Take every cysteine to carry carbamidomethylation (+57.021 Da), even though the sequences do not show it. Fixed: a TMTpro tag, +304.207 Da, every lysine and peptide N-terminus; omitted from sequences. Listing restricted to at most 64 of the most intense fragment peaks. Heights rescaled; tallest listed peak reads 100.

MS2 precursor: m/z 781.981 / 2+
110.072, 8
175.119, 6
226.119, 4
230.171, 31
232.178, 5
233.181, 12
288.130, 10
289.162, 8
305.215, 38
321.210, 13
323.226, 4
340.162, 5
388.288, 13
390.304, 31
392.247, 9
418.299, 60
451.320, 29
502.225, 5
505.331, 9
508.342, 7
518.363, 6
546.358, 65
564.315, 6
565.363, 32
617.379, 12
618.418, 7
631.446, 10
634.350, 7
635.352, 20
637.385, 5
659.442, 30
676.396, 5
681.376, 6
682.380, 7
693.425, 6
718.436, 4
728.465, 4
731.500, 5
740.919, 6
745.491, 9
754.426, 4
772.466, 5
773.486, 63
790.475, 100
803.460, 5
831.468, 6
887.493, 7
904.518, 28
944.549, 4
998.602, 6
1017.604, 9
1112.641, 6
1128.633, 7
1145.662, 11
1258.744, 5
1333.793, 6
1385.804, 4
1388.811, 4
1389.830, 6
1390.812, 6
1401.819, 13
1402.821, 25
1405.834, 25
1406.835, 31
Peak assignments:
451.320 → y1+
565.363 → y2+
693.425 → y3+
790.475 → y4+
904.518 → y5+
1017.604 → y6+
1145.662 → y7+
418.299 → b1+
546.358 → b2+
659.442 → b3+
773.486 → b4+
998.602 → b6+
1112.641 → b7+
676.396 → y3-NH3+
772.466 → y4-H2O+
887.493 → y5-NH3+
1128.633 → y7-NH3+
390.304 → a1+
518.363 → a2+
631.446 → a3+
745.491 → a4+
226.119 → internal-PQ
340.162 → internal-NPQ
305.215 → intact tag
Assignment: IQINPQNK (confidence 99%)
Modifications: only the fixed ones
Explained intensity: 61%
Bonds covered: 7 of 7
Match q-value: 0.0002
Protein match: Dolichyl-diphosphooligosaccharide--protein glycosyltransferase subunit DAD1 (DAD1, P61803)
Species: Homo sapiens
Order not shown by the fragments: none

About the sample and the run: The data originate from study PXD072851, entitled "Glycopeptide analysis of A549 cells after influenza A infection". Sample conditions: organism: Homo sapiens; influenza A virus; strain: A549; material: cells; fraction: F13. Protein digestion was performed with trypsin. The fragmentation method was HCD.